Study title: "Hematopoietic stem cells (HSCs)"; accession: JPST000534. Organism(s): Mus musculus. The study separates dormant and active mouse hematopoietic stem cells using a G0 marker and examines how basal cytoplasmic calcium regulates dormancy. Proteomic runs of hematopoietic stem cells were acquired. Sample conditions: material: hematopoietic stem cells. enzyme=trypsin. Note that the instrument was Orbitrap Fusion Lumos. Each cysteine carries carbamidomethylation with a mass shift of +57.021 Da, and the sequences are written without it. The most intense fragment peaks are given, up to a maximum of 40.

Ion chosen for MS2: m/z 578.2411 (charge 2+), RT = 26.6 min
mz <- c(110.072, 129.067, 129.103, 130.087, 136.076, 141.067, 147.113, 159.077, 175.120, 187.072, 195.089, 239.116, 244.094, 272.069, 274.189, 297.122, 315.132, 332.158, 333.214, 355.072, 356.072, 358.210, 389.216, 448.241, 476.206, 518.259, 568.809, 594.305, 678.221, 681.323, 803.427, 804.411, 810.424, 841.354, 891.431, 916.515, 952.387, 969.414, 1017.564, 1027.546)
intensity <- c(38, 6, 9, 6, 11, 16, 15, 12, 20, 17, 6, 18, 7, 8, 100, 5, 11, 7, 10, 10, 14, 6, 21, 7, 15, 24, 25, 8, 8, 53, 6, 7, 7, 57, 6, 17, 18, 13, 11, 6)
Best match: ADQCYEDVR
Estimated confidence: 99%
Also possible: none
Elemental formula: C46H70N14O19S; Precursor error: +1.2 ppm; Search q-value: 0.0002; Protein: Coronin-1A (Coro1a, O89053); Precursor neutral mass: 1154.468 Da
Peak identities: immonium Y = 136.076, a2 = 159.077, y1 = 175.120, b2 = 187.072, DQ internal = 244.094, y2 = 274.189, b3-H2O = 297.122, b3 = 315.132, y5-H2O++ = 332.158, y3 = 389.216, y7-H2O++ = 476.206, y4 = 518.259, y5 = 681.323, y6 = 841.354, y7-NH3 = 952.387, y7 = 969.414